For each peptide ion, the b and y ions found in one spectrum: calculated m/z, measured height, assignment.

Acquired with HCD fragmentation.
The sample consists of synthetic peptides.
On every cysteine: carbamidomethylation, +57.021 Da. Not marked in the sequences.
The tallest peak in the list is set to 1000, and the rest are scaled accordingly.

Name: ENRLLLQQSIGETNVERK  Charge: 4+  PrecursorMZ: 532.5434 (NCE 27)
> {147.113, 40} [y1+]
> {303.214, 70} [y2+]
> {313.685, 90} [b5++]
> {349.193, 30} [y9+++]
> {370.227, 70} [b6++]
> {373.711, 70} [y6++]
> {400.194, 30} [b3+]
> {420.890, 20} [y11+++]
> {432.257, 50} [y3+]
> {434.256, 150} [b7++]
> {438.233, 50} [y7++]
> {463.576, 50} [y12+++]
> {466.743, 610} [y8++]
> {498.285, 60} [b8++]
> {501.270, 40} [y13+++]
> {513.278, 160} [b4+]
> {523.285, 450} [y9++]
> {531.325, 30} [y4+]
> {541.801, 30} [b9++]
> {566.801, 1000} [y10++]
> {626.362, 510} [b5+]
> {628.694, 20} [y16+++]
> {630.831, 780} [y11++]
> {645.368, 60} [y5+]
> {666.708, 30} [y17+++]
> {694.860, 350} [y12++]
> {739.446, 360} [b6+]
> {746.416, 100} [y6+]
> {751.402, 160} [y13++]
> {867.505, 140} [b7+]
> {875.458, 30} [y7+]
> {932.480, 150} [y8+]
> {995.563, 10} [b8+]
> {1045.564, 30} [y9+]
> {1132.596, 20} [y10+]

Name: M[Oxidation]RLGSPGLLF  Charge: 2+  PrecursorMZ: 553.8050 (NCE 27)
> {166.086, 160} [y1+]
> {279.170, 330} [y2+]
> {358.181, 60} [b7++]
> {414.723, 350} [b8++]
> {417.228, 10} [b3+]
> {471.266, 250} [b9++]
> {474.249, 20} [b4+]
> {546.329, 80} [y5+]
> {561.281, 130} [b5+]
> {715.356, 250} [b7+]
> {828.440, 1000} [b8+]
> {941.524, 160} [b9+]

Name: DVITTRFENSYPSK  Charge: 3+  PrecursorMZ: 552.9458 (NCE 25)
> {147.113, 10} [y1+]
> {215.103, 220} [b2+]
> {328.187, 40} [b3+]
> {331.198, 60} [y3+]
> {564.278, 10} [y9++]
> {614.801, 110} [y10++]
> {665.325, 560} [y11++]
> {695.336, 10} [y6+]
> {721.867, 1000} [y12++]

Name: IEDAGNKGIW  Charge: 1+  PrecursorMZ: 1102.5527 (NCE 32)
> {358.161, 80} [b3+]
> {486.219, 180} [b5+]
> {503.298, 470} [y4+]
> {600.262, 130} [b6+]
> {674.362, 140} [y6+]
> {728.357, 160} [b7+]
> {745.399, 170} [y7+]
> {785.379, 1000} [b8+]
> {898.463, 870} [b9+]

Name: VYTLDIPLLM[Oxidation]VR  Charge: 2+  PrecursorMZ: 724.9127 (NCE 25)
> {175.119, 10} [y1+]
> {263.139, 150} [b2+]
> {274.187, 10} [y2+]
> {364.187, 150} [b3+]
> {372.725, 20} [y6++]
> {421.223, 30} [y3+]
> {477.271, 20} [b4+]
> {534.307, 20} [y4+]
> {592.298, 150} [b5+]
> {593.847, 30} [y10++]
> {647.391, 20} [y5+]
> {675.378, 10} [y11++]
> {705.382, 90} [b6+]
> {744.444, 1000} [y6+]
> {857.528, 150} [y7+]
> {972.555, 290} [y8+]
> {1085.639, 120} [y9+]
> {1186.686, 190} [y10+]